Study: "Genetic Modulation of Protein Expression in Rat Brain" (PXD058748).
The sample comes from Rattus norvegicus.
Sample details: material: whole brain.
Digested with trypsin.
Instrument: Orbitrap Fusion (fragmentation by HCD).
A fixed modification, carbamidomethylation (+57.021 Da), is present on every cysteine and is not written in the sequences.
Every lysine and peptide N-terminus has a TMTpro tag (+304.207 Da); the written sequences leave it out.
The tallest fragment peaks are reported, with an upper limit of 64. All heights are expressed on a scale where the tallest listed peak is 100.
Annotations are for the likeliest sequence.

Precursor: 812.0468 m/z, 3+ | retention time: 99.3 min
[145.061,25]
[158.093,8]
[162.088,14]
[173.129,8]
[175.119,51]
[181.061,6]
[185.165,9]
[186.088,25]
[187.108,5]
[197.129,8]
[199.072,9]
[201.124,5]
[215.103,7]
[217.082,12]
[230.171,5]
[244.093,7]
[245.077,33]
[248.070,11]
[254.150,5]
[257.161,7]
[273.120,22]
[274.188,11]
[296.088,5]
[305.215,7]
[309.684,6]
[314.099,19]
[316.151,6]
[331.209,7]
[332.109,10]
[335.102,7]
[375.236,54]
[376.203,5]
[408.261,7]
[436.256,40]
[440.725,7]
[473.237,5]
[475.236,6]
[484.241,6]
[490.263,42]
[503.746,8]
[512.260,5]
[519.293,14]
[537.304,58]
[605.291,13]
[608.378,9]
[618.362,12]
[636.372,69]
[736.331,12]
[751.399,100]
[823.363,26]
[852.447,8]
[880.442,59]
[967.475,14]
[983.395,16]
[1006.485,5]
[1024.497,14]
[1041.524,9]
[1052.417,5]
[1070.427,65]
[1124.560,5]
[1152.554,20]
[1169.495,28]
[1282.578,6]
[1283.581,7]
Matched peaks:
  751.399 b4
  636.372 b3
  1070.427 y9
  880.442 b5
  537.304 b2
  375.236 y3
  175.119 y1
  490.263 y4
  436.256 b1
  245.077 internal-DE
  1169.495 y10
  823.363 y7
  186.088 internal-GQ
  145.061 internal-SG
  273.120 internal-SGQ
  1152.554 b8
  314.099 internal-DES-H2O
  983.395 y8
  967.475 b6
  1024.497 b7
  519.293 b2-H2O
  605.291 y5
  618.362 b3-H2O
  736.331 y6
  217.082 internal-ES
  274.188 y2
  248.070 internal-SC
  332.109 internal-DES
  199.072 internal-ES-H2O
  608.378 a3
  158.093 y1-NH3
  173.129 internal-TV-CO
  852.447 a5
  408.261 a1
  1283.581 y11 isotope
  215.103 internal-VD
  257.161 y2-NH3
  335.102 internal-SCS
  305.215 tag ion
  1282.578 y11
  316.151 internal-TVD
  1124.560 a8
  473.237 y4-NH3
  201.124 internal-TV
  1052.417 y9-H2O
  1006.485 b7-H2O
  187.108 internal-VS
Potential peptides:
* MTVDESGQLVSCSMDDTVR, 0.99
Modified residues: only the fixed ones
Molecular formula: C91[13C]7H165N25[15N]2O38S3
Calculated mass: 2433.1147 Da
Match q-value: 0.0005
Source protein: WD repeat-containing protein 1 (Wdr1, Q5RKI0)
Organism: Rattus norvegicus
Stretches of unproven order: none